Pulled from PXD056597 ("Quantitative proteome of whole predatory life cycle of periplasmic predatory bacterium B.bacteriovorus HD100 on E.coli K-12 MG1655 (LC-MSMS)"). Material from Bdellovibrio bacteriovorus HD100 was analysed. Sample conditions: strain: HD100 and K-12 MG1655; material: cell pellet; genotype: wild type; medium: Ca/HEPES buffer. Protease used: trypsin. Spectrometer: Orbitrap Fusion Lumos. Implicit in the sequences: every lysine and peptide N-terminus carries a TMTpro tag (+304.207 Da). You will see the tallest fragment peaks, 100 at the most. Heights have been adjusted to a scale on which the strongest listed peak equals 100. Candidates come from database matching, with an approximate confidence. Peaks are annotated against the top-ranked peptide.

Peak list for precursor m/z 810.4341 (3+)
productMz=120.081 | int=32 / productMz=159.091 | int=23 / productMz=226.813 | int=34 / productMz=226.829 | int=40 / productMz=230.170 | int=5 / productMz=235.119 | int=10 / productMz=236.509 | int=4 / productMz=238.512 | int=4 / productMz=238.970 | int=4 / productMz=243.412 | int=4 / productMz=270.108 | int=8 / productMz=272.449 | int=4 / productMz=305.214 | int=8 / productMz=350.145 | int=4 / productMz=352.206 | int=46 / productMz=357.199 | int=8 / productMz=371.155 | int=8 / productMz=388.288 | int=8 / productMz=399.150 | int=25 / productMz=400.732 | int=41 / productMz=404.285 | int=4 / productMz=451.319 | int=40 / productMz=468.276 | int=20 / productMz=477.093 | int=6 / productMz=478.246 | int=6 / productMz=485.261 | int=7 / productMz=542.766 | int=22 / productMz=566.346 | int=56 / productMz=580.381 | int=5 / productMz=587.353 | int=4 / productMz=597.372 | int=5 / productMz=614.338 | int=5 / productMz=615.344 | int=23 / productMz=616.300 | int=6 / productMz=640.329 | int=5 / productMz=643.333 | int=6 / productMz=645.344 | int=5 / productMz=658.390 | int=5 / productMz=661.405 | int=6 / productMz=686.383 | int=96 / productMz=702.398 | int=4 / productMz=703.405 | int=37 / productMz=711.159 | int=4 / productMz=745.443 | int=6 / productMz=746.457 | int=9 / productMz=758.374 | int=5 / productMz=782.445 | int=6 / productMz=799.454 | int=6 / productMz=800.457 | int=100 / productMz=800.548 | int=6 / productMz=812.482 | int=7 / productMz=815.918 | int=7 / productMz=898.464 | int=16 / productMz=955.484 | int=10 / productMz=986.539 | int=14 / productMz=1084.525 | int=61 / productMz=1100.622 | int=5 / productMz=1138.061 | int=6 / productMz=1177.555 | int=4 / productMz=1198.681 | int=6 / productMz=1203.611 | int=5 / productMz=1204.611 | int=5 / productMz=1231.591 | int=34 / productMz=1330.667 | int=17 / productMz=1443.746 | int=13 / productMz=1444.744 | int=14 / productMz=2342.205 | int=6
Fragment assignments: {"120.081": "Imm-F", "159.091": "Imm-W", "235.119": "internal PH", "270.108": "internal PDG", "305.214": "cleaved tag", "350.145": "internal PHD", "352.206": "y3++", "399.150": "internal PDGE", "400.732": "y4++", "451.319": "y1+", "468.276": "b1+", "485.261": "y5-NH3++", "566.346": "y2+", "587.353": "a2+", "615.344": "b2+", "658.390": "a3+", "686.383": "b3+", "703.405": "y3+", "782.445": "y4-H2O+", "800.457": "y4+", "898.464": "b5+", "955.484": "b6+", "986.539": "y5+", "1084.525": "b7+", "1198.681": "y7+", "1231.591": "b8+", "1330.667": "b9+", "1443.746": "b10+", "1444.744": "b10+ 13C"}
Putative peptide: YFAPDGEFVLWPHDK, probability 99%
Mods: only the fixed ones; Elemental formula: C105[13C]14H167N21[15N]4O29; Precursor mass error: +3.8 ppm; Explained intensity: 73%; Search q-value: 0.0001; Source protein: Cation:proton antiporter (Bd2084, Q6MLC8); Location: 626-640; Protein's organism: Bdellovibrio bacteriovorus; Precursor neutral mass: 2428.280 Da; Stretches of unproven order: P4-D5